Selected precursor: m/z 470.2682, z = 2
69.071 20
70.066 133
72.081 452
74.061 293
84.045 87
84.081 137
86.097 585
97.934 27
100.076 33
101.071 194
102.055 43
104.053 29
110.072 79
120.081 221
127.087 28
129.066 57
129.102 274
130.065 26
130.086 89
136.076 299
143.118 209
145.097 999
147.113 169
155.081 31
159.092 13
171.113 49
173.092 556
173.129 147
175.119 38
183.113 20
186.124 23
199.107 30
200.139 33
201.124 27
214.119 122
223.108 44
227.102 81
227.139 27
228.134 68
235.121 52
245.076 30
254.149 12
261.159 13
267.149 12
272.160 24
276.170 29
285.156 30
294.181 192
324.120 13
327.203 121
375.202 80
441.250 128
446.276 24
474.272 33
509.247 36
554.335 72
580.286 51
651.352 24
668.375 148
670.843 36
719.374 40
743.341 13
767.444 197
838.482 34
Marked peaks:
y1+: 147.113
y2+: 294.181
y3+: 441.250
y4+: 554.335
y5+: 668.375
y6+: 767.444
y7+: 838.482
b2+: 173.092
b3+: 272.160
y1-H2O+: 129.102
y1-NH3+: 130.086
y2-H2O+: 276.170
y5-NH3+: 651.352
b2-H2O+: 155.081
b3-H2O+: 254.149
a1+: 74.061
a2+: 145.097
int. AV-CO: 143.118
int. AV: 171.113
int. VN-CO: 186.124
int. NL-CO: 200.139
int. VN: 214.119
int. NL: 228.134
int. LF: 261.159
int. AVN: 285.156
int. VNL: 327.203
int. NLF: 375.202
int. VNLF: 474.272
V immonium: 72.081
K-NH3 immonium: 84.081
L/I immonium: 86.097
F immonium: 120.081
Top hit: TAVNLFFK, 99%
Modifications: none
Mass error: -0.8 ppm
Intensity explained: 75%
From protein: Coatomer subunit alpha (NEMVEDRAFT_v1g187173, A7S9A4)
Protein positions: 1107-1114

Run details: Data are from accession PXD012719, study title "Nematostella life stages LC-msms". Species: Nematostella vectensis. For digestion, trypsin was used. Mass spectrometer: Q Exactive. Fragmentation method: HCD.